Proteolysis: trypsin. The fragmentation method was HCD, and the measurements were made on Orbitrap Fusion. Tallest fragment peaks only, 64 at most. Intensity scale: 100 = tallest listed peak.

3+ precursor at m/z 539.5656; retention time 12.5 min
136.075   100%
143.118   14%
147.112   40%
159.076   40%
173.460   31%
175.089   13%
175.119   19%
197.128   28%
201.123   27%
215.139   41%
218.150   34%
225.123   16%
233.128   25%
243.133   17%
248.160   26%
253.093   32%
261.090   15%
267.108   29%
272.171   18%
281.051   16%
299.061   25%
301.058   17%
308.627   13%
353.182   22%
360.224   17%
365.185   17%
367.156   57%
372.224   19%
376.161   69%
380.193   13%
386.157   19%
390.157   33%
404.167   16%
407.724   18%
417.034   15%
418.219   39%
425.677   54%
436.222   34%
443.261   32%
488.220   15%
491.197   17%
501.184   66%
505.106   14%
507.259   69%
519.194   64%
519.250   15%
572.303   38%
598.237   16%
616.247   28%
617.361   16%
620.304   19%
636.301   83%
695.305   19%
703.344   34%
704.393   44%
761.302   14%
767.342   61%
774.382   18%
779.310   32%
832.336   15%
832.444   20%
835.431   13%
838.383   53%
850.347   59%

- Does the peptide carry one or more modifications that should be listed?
  Yes, it has oxidation on M12.

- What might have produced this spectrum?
  EHHDPYAMEAAM(+15.99)AK
Certainty: secure, 99%
Alternatives: none

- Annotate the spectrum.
  136.08 (imm Y), 636.30 (y6), 507.26 (y5), 501.18 (b4-H2O), 519.19 (b4), 767.34 (y7), 850.35 (b7), 425.68 (b7²⁺), 838.38 (y8), 147.11 (y1), 572.30 (y6-CH4SO), 436.22 (y4), 218.15 (y2), 703.34 (y7-CH4SO), 390.16 (b6²⁺), 779.31 (b6), 253.09 (int(HD)), 443.26 (y5-CH4SO), 267.11 (b2), 616.25 (b5), 201.12 (y2-NH3), 372.22 (y4-CH4SO), 386.16 (b3-H2O), 774.38 (y8-CH4SO), 491.20 (b8²⁺), 365.19 (y3), 404.17 (b3), 598.24 (b5-H2O), 261.09 (int(ME)), 832.34 (b7-H2O), 761.30 (b6-H2O), 308.63 (b5²⁺)

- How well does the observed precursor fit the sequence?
  From the calculated m/z, 539.5659, an error of -0.6 ppm follows.

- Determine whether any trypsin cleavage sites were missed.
  There are none.